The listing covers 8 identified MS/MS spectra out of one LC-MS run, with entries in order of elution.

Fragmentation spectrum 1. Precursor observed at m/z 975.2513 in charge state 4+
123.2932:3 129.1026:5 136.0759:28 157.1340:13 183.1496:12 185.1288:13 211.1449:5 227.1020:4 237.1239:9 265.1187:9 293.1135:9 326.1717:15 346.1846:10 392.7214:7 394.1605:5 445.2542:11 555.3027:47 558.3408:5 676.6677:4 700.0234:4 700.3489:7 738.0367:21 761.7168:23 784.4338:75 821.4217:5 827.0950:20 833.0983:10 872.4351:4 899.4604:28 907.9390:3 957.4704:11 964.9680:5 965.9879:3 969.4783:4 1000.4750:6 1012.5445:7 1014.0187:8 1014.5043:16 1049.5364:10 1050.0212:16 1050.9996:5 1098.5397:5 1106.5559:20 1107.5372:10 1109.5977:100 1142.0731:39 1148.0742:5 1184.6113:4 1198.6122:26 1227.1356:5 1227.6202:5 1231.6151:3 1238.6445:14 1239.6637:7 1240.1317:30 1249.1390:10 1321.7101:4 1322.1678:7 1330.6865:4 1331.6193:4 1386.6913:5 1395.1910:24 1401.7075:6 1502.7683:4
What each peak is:
y3: 346.1846
y4: 445.2542
y5: 558.3408
y7: 784.4338
y7²⁺: 392.7214
y8: 899.4604
y9: 1012.5445
y10: 1109.5977
y10²⁺: 555.3027
y11: 1238.6445
y12: 1401.7075
y13: 1502.7683
b2: 185.1288
b18²⁺: 907.9390
b19²⁺: 957.4704
b20²⁺: 1014.0187
b21²⁺: 1049.5364
b21³⁺: 700.0234
b22²⁺: 1106.5559
b22³⁺: 738.0367
b23²⁺: 1142.0731
b23³⁺: 761.7168
b24²⁺: 1198.6122
b25²⁺: 1249.1390
b25³⁺: 833.0983
b26²⁺: 1330.6865
b27²⁺: 1395.1910
b25-H2O²⁺: 1240.1317
b26-NH3²⁺: 1322.1678
b27-NH3²⁺: 1386.6913
a2: 157.1340
int. PI-CO: 183.1496
int. PI: 211.1449
int. EP: 227.1020
int. TY-CO: 237.1239
int. TY: 265.1187
int. YE: 293.1135
int. PID: 326.1717
int. TYE: 394.1605
immonium Y: 136.0759
Candidate sequences:
1. AIVGENSFAHESGIHAHGVLANALTYEPIDPEIVGNR, 0.90
From protein: 2-isopropylmalate synthase (leuA, Q6LYC8)
Precursor neutral mass: 3896.976 Da

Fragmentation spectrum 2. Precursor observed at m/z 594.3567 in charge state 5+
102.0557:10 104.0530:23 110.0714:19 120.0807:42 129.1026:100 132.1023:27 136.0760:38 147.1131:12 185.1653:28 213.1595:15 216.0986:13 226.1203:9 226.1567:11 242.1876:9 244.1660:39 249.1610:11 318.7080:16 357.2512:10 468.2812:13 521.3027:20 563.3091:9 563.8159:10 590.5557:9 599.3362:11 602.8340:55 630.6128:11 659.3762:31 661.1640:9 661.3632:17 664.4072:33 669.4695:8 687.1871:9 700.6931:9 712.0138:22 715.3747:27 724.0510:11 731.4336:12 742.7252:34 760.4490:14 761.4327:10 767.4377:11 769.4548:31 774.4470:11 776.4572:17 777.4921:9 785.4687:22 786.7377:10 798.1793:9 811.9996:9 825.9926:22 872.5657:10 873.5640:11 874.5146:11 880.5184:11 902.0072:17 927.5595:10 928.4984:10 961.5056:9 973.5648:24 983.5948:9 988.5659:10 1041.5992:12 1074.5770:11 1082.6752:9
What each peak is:
y1: 147.1131
y2: 244.1660
y3: 357.2512
y6: 669.4695
y8: 927.5595
y9: 1041.5992
y9²⁺: 521.3027
y10²⁺: 602.8340
y11²⁺: 659.3762
y16²⁺: 902.0072
b4: 468.2812
b6: 664.4072
b7: 777.4921
b14²⁺: 769.4548
b15²⁺: 825.9926
y1-H2O: 129.1026
y2-H2O: 226.1567
immonium E: 102.0557
immonium F: 120.0807
immonium Y: 136.0760
Candidate sequences:
1. LPKEPVIFLKPTSSIIYNEEAIKIPK, 0.90
From protein: 5-oxopent-3-ene-1,2,5-tricarboxylate decarboxylase (hpcE, Q6M0X4)
Precursor neutral mass: 2966.747 Da

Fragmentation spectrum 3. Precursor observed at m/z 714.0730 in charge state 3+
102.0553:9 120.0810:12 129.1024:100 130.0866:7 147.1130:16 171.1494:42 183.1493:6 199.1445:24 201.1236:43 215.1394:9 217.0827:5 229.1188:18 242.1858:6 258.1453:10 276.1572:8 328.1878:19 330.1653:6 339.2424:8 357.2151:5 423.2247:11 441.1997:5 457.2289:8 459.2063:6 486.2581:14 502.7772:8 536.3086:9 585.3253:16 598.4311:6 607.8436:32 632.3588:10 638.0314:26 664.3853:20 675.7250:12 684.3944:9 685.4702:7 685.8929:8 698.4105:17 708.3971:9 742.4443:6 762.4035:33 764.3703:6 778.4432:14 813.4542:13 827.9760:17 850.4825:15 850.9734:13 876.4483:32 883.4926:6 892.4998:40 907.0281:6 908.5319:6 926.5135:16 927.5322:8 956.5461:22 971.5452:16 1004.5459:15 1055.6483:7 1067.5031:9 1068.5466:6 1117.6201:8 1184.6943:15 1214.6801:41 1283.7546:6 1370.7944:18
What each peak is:
y1: 147.1130
y2: 276.1572
y3: 423.2247
y4: 536.3086
y6: 762.4035
y7: 876.4483
y8: 1004.5459
y8²⁺: 502.7772
y9: 1117.6201
y10: 1214.6801
y10²⁺: 607.8436
y11²⁺: 664.3853
y13²⁺: 778.4432
y14²⁺: 827.9760
y15²⁺: 892.4998
y16²⁺: 956.5461
y16³⁺: 638.0314
y17³⁺: 675.7250
b2: 229.1188
b3: 357.2151
b4: 486.2581
b5: 585.3253
b6: 684.3944
b8: 926.5135
y1-H2O: 129.1024
y1-NH3: 130.0866
y2-H2O: 258.1453
y15-H2O²⁺: 883.4926
b15-H2O²⁺: 850.4825
b15-NH3²⁺: 850.9734
a2: 201.1236
parent-NH3³⁺: 708.3971
int. VV-CO: 171.1494
int. VV: 199.1445
int. IK: 242.1858
int. EVV: 328.1878
int. PLK: 339.2424
int. EVVE: 457.2289
immonium E: 102.0553
immonium F: 120.0810
Candidate sequences:
1. DIKEVVELPLKNPELFEK, 0.99
From protein: Proteasome-activating nucleotidase (pan, Q6LWR0)
Precursor neutral mass: 2139.197 Da

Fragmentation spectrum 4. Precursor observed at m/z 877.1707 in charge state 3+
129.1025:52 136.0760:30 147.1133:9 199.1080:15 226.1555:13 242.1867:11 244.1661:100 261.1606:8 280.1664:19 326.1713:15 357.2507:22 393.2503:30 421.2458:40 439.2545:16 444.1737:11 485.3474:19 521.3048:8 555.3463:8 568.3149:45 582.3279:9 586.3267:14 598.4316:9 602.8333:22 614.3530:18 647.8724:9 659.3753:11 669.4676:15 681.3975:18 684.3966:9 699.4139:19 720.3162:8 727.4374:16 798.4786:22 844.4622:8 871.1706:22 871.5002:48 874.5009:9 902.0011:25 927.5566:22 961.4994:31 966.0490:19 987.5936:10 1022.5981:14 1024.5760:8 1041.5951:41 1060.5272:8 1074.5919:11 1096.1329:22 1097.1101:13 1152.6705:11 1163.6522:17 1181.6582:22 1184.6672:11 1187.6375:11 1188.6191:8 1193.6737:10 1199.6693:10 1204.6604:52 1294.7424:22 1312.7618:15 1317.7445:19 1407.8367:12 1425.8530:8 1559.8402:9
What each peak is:
y1: 147.1133
y2: 244.1661
y3: 357.2507
y4: 485.3474
y5: 598.4316
y6: 669.4676
y8: 927.5566
y9: 1041.5951
y9²⁺: 521.3048
y10: 1204.6604
y10²⁺: 602.8333
y11: 1317.7445
y11²⁺: 659.3753
y16²⁺: 902.0011
y17²⁺: 966.0490
y18²⁺: 1022.5981
y19²⁺: 1096.1329
y20²⁺: 1152.6705
b3: 326.1713
b4: 439.2545
b5: 586.3267
b6: 699.4139
b11: 1199.6693
b12: 1312.7618
b13: 1425.8530
b21²⁺: 1193.6737
y1-H2O: 129.1025
y2-H2O: 226.1555
y9-NH3: 1024.5760
y10-NH3: 1187.6375
y15-H2O²⁺: 844.4622
b4-H2O: 421.2458
b5-H2O: 568.3149
b6-H2O: 681.3975
b11-H2O: 1181.6582
b12-H2O: 1294.7424
b12-H2O²⁺: 647.8724
b13-H2O: 1407.8367
b21-H2O²⁺: 1184.6672
a2: 199.1080
parent-H2O³⁺: 871.1706
parent-NH3³⁺: 871.5002
int. LK: 242.1867
int. IF: 261.1606
int. NEEA: 444.1737
immonium Y: 136.0760
Candidate sequences:
1. EPVIFLKPTSSIIYNEEAIKIPK, 0.99
From protein: 5-oxopent-3-ene-1,2,5-tricarboxylate decarboxylase (hpcE, Q6M0X4)
Precursor neutral mass: 2628.490 Da

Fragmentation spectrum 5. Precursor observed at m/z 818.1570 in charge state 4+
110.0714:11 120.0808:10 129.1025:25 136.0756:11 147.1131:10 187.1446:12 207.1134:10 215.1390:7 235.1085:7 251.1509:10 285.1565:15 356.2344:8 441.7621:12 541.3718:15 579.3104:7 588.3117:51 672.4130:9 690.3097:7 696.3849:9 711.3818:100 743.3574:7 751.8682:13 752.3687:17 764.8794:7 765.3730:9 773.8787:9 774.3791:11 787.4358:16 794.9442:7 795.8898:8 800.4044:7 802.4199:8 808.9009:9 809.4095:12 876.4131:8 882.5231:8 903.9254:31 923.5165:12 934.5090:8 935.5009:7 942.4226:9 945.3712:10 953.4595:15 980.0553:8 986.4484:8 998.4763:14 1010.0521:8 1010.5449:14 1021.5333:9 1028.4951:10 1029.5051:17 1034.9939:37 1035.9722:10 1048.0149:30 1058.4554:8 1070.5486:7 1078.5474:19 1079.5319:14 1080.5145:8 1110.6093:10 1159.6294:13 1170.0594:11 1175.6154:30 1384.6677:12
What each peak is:
y1: 147.1131
y5: 541.3718
y6: 672.4130
y7: 787.4358
y8: 934.5090
y9: 1021.5333
y11: 1175.6154
y11²⁺: 588.3117
b8: 945.3712
b9: 1058.4554
b16²⁺: 876.4131
b18²⁺: 998.4763
b19²⁺: 1048.0149
y1-H2O: 129.1025
y11-H2O²⁺: 579.3104
int. ANV: 285.1565
immonium H: 110.0714
immonium F: 120.0808
Candidate sequences:
1. MAEEHAEFLGANVSHKIMVPGSFDMPLAIK, 0.90
From protein: 6,7-dimethyl-8-ribityllumazine synthase (ribH, P61730)
Precursor neutral mass: 3268.599 Da

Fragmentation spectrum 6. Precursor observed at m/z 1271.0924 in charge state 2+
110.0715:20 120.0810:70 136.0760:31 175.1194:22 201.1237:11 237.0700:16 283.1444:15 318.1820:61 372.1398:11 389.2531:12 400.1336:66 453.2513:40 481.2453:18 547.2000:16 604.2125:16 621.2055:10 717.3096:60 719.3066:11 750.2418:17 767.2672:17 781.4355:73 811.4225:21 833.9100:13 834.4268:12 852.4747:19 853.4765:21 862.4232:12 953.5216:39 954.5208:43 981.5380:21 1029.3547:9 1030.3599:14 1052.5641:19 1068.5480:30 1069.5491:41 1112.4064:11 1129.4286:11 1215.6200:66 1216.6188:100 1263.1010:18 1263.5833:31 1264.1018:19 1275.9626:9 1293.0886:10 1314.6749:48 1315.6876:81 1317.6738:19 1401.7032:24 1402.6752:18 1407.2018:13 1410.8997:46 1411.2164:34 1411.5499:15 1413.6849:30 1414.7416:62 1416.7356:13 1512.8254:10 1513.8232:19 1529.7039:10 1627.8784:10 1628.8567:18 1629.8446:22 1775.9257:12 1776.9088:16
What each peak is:
y1: 175.1194
y3: 389.2531
y7: 781.4355
y8: 852.4747
y9: 953.5216
y10: 1068.5480
y11: 1215.6200
y12: 1314.6749
y14: 1512.8254
b6: 767.2672
b8: 1029.3547
b5-NH3: 621.2055
b6-NH3: 750.2418
immonium H: 110.0715
immonium F: 120.0810
immonium Y: 136.0760
y9 13C: 954.5208
Candidate sequences:
1. YMDNNEFDVVVFDTAPTGHTLR, 0.90
From protein: Putative arsenical pump-driving ATPase (arsA, Q6M0V5)
Precursor neutral mass: 2540.170 Da

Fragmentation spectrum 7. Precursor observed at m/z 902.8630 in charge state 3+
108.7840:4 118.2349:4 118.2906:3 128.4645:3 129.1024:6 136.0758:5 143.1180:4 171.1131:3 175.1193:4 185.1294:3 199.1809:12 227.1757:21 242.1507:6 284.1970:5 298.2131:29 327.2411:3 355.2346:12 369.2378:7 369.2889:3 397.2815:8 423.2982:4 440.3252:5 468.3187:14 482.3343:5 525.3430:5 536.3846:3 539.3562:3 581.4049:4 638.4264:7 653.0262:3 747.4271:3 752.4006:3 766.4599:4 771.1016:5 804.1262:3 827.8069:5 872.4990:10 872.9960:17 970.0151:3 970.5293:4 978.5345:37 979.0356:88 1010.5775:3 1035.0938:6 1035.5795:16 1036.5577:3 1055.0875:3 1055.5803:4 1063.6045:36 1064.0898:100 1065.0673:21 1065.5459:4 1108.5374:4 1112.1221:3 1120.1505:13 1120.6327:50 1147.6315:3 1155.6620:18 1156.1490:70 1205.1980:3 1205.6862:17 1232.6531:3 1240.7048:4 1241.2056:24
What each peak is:
y1: 175.1193
y8: 766.4599
y10: 1010.5775
y16²⁺: 872.4990
y18²⁺: 978.5345
y19²⁺: 1035.0938
y20²⁺: 1063.6045
y22²⁺: 1155.6620
y23²⁺: 1205.1980
y24²⁺: 1240.7048
b2: 227.1757
b3: 298.2131
b4: 397.2815
b5: 468.3187
b6: 581.4049
b7: 638.4264
y18-NH3²⁺: 970.0151
y20-NH3²⁺: 1055.0875
a2: 199.1809
a4: 369.2889
a5: 440.3252
int. AVA: 242.1507
int. LAV: 284.1970
int. LAVA: 355.2346
y16²⁺ 13C: 872.9960
y20-NH3²⁺ 13C: 1055.5803
Candidate sequences:
1. LLAVALGLPDQIAHRQPFPGPGLAVR, 0.90
From protein: GMP synthase [glutamine-hydrolyzing] subunit B (guaAB, Q6LYU3)
Precursor neutral mass: 2705.567 Da

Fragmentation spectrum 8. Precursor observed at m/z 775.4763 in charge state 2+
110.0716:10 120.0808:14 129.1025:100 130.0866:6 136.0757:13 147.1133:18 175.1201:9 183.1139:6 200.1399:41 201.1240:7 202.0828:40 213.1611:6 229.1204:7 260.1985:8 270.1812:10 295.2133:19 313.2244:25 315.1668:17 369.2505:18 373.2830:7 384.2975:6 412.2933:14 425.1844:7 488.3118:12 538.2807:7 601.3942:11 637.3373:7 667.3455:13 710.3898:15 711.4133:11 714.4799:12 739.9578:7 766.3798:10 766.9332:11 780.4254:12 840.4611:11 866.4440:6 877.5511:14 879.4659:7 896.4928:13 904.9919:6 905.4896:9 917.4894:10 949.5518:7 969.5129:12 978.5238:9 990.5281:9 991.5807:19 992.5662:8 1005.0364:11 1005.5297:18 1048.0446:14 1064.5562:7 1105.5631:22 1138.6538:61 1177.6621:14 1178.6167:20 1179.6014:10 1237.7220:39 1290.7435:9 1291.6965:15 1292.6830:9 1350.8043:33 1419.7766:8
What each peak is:
y1: 147.1133
y2: 260.1985
y3: 373.2830
y4: 488.3118
y5: 601.3942
y6: 714.4799
y7: 877.5511
y8: 991.5807
y9: 1138.6538
y10: 1237.7220
y11: 1350.8043
y12²⁺: 739.9578
b2: 200.1399
b3: 313.2244
b4: 412.2933
b8: 949.5518
b10: 1177.6621
b11: 1290.7435
y1-H2O: 129.1025
y1-NH3: 130.0866
b2-NH3: 183.1139
b3-H2O: 295.2133
a4: 384.2975
int. ID-CO: 201.1240
int. LV: 213.1611
int. ID: 229.1204
int. FNY: 425.1844
immonium F: 120.0808
immonium Y: 136.0757
Candidate sequences:
1. AKLVFNYIIDLIK, 0.99
From protein: Exosome subunit (MMP0300, Q6M0H1)
Precursor neutral mass: 1548.938 Da

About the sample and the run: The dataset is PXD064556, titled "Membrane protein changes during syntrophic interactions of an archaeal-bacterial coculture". Species listed for the study: Nitratidesulfovibrio vulgaris str. Hildenborough and Methanococcus maripaludis S2. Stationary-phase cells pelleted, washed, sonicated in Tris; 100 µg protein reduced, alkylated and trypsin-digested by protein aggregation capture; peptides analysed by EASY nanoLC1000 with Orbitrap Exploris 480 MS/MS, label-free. Sample details: treatment: monoculture; material: whole cells; medium: CCMA medium, anaerobic, 37 °C; time: stationary phase. The digest was prepared with trypsin. Instrument = Orbitrap Exploris 480; fragmentation = HCD.